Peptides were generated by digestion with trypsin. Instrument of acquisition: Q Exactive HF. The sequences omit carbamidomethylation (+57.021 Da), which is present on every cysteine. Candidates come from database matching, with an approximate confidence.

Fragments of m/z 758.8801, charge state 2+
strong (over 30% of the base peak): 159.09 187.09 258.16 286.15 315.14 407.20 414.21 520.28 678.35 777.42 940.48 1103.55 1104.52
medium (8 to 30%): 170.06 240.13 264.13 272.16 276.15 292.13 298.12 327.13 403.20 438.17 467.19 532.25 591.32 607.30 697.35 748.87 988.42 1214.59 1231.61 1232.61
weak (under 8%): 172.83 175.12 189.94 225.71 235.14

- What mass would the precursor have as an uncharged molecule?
  Taking the proton mass 1.00728 off the m/z and then multiplying by 2 gives 1515.746 Da.

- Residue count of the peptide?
  12 residues long.

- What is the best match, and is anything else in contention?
  VWQYYVSAIMEK
ID confidence: firm, 99%
Competing matches: nothing close

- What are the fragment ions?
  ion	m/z
imm(W)	159.09
a2	258.16
QY-CO internal	264.13
SAI internal	272.16
y2	276.15
b2	286.15
QY internal	292.13
WQ internal	315.14
YY internal	327.13
SAIM internal	403.20
y3	407.20
b3	414.21
y4	520.28
y5	591.32
y10-H2O^2+	607.30
y6	678.35
y7	777.42
y8	940.48
y9	1103.55
y10-NH3	1214.59
y10	1231.61
y10 iso1	1232.61

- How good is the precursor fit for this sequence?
  +1.6 ppm, based on a calculated m/z of 758.8789.

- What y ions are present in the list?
  y2, y3, y4, y5, y6, y7, y8, y9 and y10.

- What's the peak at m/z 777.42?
  Assignment for m/z 777.42: y7, i.e. the last 7 residues (VSAIMEK), charge 1+.

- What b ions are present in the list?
  b2 and b3.